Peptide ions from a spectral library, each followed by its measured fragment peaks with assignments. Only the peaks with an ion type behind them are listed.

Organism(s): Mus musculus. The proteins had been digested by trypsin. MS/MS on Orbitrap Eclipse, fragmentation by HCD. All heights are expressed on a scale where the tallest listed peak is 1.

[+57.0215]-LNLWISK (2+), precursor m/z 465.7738
760.435; 0.21 (y6) | 743.409; 0.08 (y6-NH3) | 646.393; 0.16 (y5) | 584.315; 0.02 (b4) |
533.309; 0.15 (y4) | 527.300; 0.03 (int. NLWI) | 414.214; 0.14 (int. NLW) | 398.240; 0.06 (b3) |
387.203; 0.02 (int. WIS) | 369.191; 0.02 (int. WIS-H2O) | 347.230; 0.21 (y3) | 329.219; 0.02 (y3-H2O) |
300.171; 0.11 (int. LW) | 285.156; 0.13 (b2) | 272.176; 0.06 (int. LW-CO) | 268.131; 0.01 (b2-NH3) |
257.161; 0.02 (a2) | 234.145; 0.26 (y2) | 228.134; 0.04 (int. NL) | 216.134; 0.05 (y2-H2O) |
201.123; 0.03 (int. IS) | 200.139; 0.03 (int. NL-CO) | 183.113; 0.02 (int. IS-H2O) | 173.127; 0.01 (int. IS-CO) |
171.114; 0.01 (b1) | 159.092; 0.13 (immonium W) | 147.113; 0.12 (y1) | 143.118; 1.00 (a1) |
130.086; 0.06 (y1-NH3) | 129.102; 0.21 (y1-H2O) | 87.055; 0.03 (immonium N) | 86.096; 0.38 (immonium L/I) |
84.081; 0.09 (immonium K-NH3)
Match probability: 85%